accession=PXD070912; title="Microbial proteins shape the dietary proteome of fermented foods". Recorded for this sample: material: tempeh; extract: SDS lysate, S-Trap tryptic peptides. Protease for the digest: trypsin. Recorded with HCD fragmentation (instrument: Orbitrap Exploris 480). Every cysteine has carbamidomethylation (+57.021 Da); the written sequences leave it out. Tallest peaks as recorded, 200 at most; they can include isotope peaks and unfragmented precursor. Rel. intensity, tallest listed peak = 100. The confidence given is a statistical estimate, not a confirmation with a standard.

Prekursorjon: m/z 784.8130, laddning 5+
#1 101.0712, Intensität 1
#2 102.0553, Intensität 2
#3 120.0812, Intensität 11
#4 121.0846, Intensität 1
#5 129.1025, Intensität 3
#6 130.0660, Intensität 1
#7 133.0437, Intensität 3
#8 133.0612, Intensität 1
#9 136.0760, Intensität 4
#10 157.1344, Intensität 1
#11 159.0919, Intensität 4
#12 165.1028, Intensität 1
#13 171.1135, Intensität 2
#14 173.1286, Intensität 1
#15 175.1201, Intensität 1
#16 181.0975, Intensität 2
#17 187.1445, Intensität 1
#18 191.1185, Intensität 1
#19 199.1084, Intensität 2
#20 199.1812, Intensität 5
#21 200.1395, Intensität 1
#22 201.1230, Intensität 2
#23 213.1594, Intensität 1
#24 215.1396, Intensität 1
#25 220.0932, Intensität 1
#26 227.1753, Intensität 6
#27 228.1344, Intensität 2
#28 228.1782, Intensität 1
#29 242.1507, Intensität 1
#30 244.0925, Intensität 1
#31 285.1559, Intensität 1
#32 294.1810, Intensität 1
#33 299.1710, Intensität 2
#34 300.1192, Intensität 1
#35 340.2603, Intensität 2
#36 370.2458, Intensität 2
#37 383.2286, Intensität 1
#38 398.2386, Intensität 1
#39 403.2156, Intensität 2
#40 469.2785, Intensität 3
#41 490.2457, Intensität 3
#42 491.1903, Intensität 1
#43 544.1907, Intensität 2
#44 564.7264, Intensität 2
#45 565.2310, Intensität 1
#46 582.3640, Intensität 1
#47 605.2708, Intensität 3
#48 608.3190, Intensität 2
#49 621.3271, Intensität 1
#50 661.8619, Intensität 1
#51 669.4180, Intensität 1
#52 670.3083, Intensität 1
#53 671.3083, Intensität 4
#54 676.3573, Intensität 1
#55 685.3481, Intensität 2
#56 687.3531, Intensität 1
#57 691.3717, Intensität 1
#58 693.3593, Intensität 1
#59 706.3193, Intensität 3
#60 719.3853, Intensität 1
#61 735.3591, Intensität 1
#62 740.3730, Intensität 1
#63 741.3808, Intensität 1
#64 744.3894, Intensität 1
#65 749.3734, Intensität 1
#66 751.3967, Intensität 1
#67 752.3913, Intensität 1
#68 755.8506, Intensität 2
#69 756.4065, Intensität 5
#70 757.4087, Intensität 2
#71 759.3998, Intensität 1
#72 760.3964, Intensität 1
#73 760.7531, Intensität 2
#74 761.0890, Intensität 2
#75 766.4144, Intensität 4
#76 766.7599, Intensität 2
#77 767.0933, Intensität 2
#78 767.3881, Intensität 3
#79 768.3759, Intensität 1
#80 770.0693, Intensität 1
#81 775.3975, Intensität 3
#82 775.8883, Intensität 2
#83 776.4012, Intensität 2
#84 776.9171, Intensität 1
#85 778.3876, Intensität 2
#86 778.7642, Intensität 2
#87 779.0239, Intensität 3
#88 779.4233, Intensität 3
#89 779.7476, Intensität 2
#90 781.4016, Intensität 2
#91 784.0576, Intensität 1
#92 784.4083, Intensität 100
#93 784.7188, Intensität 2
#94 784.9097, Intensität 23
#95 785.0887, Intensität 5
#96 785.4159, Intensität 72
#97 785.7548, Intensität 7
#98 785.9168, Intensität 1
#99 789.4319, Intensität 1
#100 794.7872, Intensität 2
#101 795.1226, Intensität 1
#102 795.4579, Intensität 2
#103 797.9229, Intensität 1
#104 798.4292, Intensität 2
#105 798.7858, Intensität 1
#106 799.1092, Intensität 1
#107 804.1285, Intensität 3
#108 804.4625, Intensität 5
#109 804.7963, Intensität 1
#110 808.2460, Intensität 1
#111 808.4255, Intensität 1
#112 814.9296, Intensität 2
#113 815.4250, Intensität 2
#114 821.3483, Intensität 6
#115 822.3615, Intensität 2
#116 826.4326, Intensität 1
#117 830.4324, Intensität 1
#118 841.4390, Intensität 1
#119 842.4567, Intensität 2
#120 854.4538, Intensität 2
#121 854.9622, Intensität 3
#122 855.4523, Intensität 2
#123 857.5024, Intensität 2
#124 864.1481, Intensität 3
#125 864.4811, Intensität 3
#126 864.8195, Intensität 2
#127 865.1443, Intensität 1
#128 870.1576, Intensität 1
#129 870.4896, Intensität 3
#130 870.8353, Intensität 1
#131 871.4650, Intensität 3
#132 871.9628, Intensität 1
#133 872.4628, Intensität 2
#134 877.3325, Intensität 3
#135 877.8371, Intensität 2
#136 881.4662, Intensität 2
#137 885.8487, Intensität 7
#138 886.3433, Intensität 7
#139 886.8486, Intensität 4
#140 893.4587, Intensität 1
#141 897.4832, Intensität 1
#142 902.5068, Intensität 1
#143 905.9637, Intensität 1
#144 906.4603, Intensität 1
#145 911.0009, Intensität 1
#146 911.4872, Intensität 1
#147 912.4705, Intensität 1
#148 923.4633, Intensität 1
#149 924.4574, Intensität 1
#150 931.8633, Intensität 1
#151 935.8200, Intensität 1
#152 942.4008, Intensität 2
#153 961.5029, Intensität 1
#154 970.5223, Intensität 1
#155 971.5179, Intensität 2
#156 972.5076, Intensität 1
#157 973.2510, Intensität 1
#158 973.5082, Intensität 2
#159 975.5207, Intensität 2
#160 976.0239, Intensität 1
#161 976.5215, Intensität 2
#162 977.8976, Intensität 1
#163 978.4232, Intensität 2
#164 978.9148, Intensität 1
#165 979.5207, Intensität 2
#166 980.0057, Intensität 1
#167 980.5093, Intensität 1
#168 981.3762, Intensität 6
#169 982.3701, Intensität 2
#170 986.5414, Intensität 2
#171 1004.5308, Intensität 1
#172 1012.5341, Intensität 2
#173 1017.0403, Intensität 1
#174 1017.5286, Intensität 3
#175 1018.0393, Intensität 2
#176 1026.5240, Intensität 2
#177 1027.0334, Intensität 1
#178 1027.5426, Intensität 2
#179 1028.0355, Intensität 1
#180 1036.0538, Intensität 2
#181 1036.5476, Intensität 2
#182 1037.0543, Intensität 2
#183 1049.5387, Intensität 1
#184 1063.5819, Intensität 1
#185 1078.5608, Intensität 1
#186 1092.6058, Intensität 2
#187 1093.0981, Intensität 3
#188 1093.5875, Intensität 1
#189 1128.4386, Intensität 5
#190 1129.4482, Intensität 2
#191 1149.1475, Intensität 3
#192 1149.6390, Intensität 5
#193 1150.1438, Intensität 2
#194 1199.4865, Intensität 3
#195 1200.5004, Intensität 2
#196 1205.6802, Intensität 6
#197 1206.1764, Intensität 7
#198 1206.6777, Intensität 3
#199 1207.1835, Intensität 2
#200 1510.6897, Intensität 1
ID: LLILTDPRTDHQPIKEAALGNIPTIAFCDTDSPMR, probability 90%
Formula: C171H279N47O54S2; Calculated monoisotopic mass: 3918.9972 Da; Explained intensity: 22%; Bond coverage: 15 of 34; Residues the ladder does not order: L4-D6, P7-N21, P23-T24, P33-M34
Marked peaks: 120.0812 = F immonium | 1206.1764 = b22++ iso1 | 227.1753 = b2 | 1205.6802 = b22++ | 821.3483 = y7 | 981.3762 = y8 | 199.1812 = a2 | 1149.6390 = b21++ iso1 | 1128.4386 = y9 | 804.4625 = b22+++ iso1 | 766.4144 = b21+++ | 490.2457 = y4 | 804.1285 = b22+++ | 1199.4865 = y10 | 1149.1475 = b21++ | 1206.6777 = b22++ iso2 | 706.3193 = y6 | 133.0437 = C(cam) immonium | 605.2708 = y5 | 870.4896 = b24+++ iso1 | 1150.1438 = b21++ iso2 | 781.4016 = precursor-NH3^5 | 564.7264 = y9++ | 755.8506 = y13++ | 340.2603 = b3 | 1129.4482 = y9 iso1 | 403.2156 = y3 | 102.0553 = E immonium | 1207.1835 = b22++ iso3 | 1200.5004 = y10 iso1 | 804.7963 = b22+++ iso2 | 491.1903 = y8++ | 735.3591 = internal PRTDHQ | 242.1507 = internal ALG | 101.0712 = Q immonium | 383.2286 = internal PTIA | 870.1576 = b24+++ | 300.1192 = internal DSP | 398.2386 = internal LGNI | 565.2310 = y9++ iso1 | 175.1201 = y1 | 1510.6897 = y13 | 669.4180 = b6 | 228.1782 = b2 iso1 | 121.0846 = F immonium iso1 | 285.1559 = internal LGN